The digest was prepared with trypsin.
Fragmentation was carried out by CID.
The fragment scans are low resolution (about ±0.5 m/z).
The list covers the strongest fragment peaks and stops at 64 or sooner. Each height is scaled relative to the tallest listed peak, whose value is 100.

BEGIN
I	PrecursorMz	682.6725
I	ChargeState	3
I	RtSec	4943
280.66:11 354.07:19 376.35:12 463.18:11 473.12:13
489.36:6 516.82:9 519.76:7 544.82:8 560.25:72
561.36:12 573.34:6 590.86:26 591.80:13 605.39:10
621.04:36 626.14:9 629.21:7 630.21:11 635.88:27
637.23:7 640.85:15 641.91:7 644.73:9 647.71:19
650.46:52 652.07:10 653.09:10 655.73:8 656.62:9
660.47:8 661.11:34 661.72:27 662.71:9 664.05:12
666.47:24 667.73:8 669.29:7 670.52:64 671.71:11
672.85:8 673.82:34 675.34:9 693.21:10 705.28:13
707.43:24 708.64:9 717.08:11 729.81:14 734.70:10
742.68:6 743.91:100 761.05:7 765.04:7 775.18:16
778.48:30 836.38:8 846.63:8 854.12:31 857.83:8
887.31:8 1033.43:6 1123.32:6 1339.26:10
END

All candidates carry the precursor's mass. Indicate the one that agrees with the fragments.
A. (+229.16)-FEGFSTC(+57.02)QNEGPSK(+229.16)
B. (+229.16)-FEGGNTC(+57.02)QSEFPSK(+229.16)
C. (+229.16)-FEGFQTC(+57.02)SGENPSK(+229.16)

(+229.16)-FEGGNTC(+57.02)QSEFPSK(+229.16), listed as B. Count the b and y ions that match: 6 for A, 12 for B and 6 for C.

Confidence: firm
Fragment annotation: 280.66 [y3++] | 376.35 [y1+] | 463.18 [y2+] | 560.25 [y3+] | 561.36 [y3+ 13C] | 661.11 [b10-H2O++] | 670.52 [b10++] | 707.43 [y4+] | 742.68 [y11++] | 743.91 [b11++] | 836.38 [y5+] | 1123.32 [b8+]